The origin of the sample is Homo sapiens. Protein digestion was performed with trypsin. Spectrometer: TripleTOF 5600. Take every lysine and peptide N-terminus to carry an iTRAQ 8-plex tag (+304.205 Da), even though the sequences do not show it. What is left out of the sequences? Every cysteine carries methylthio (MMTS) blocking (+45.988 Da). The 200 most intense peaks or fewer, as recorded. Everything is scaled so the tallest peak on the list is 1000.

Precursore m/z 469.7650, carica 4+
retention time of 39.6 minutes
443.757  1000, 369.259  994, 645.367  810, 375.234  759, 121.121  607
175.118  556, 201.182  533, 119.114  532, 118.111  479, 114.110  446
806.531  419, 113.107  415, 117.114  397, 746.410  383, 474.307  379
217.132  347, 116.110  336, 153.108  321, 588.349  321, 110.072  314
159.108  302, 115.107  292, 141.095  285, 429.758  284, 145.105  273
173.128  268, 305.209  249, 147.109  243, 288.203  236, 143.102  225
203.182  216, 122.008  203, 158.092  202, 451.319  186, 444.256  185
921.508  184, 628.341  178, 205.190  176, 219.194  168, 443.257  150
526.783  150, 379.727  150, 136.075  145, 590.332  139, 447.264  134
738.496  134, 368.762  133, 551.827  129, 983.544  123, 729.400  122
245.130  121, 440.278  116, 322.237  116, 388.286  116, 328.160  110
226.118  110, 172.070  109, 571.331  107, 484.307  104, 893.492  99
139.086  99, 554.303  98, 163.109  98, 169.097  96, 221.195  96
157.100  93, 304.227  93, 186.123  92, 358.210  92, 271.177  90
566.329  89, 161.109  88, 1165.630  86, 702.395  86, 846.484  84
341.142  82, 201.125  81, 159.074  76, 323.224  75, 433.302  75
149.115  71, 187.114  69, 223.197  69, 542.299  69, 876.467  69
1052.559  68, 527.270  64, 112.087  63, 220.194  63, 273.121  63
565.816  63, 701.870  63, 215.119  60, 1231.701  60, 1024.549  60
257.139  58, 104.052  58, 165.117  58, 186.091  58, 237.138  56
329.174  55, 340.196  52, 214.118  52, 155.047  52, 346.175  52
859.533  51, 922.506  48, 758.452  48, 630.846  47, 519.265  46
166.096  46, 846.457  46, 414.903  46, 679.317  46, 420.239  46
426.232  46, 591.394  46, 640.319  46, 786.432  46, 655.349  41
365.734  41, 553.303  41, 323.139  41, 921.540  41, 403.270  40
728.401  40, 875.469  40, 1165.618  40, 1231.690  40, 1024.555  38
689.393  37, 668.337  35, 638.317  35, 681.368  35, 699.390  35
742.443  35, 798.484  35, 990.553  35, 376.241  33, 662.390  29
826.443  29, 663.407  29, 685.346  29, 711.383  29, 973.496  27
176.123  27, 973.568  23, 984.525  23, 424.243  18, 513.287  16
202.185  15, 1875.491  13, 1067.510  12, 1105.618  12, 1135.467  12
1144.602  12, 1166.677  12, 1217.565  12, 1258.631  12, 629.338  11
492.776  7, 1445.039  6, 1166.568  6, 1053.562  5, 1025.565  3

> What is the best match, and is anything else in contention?
KCPFTGNVSIR, probability 99%

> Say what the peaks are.
y1 175.118 | y2 288.203 | y3 375.234 | y4 474.307 | y5 588.349 | y6 645.367 | y7 746.410 | y8 893.492 | y9 990.553 | b1^2+ 369.259 | b2^2+ 443.757 | b3 983.544 | b4^2+ 565.816 | b5 1231.701 | b7^2+ 701.870 | y1-17 158.092 | y2-17 271.177 | y3-17 358.210 | y5-17 571.331 | y6-17 628.341 | y7-18 728.401 | y7-17 729.400 | y8-18 875.469 | y8-17 876.467 | y9-17 973.496 | int(TGN) 273.121 | int(PFT) 346.175 | imm(R-17) 112.087 | reporter 113.107 | reporter 114.110 | reporter 115.107 | reporter 116.110 | reporter 117.114 | reporter 118.111 | reporter 119.114 | reporter 121.121 | y1 isotope 176.123 | y3 isotope 376.241 | b2^2+ isotope 444.256